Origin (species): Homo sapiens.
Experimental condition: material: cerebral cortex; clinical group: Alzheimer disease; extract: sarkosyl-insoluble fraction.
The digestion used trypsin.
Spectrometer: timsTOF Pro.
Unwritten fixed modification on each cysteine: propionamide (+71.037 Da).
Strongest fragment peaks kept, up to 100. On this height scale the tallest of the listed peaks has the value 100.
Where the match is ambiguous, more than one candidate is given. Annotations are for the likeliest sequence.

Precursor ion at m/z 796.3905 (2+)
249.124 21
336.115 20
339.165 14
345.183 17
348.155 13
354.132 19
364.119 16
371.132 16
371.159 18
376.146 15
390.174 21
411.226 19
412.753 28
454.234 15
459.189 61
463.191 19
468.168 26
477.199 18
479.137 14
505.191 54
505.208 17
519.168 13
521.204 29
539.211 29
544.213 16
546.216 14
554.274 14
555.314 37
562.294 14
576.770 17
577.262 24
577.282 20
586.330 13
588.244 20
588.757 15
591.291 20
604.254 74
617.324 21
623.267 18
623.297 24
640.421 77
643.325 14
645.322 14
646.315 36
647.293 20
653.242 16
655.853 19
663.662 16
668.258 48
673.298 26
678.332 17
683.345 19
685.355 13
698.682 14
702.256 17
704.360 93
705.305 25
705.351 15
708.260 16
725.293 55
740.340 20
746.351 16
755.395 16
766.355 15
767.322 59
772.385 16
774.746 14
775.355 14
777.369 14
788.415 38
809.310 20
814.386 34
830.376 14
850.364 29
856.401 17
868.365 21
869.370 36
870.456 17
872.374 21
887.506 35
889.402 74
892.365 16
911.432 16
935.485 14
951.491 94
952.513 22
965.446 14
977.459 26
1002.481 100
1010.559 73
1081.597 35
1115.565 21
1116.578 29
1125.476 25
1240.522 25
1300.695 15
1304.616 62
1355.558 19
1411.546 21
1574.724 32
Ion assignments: 646.32: y5; 775.36: y6 +E; 889.40: y7 +N; 1002.48: y8 +L; 1115.57: y9 +L; 348.16: b3 +EFA; 477.20: b4 +E; 872.37: y7-NH3; 459.19: b4-H2O; 685.36: b6-H2O; 249.12: a2
Ranked matches: {"EFAELLNEVENER": "90%"}
PTMs: none
Molecular formula: C68H106N18O26
Theoretical neutral mass: 1590.7526 Da
Mass error: +8.7 ppm
From protein: Oligophrenin-1 (OPHN1, O60890)
Taxon: Homo sapiens
Precursor neutral mass: 1590.766 Da
Order not shown by the fragments: E1-A3, V9-R13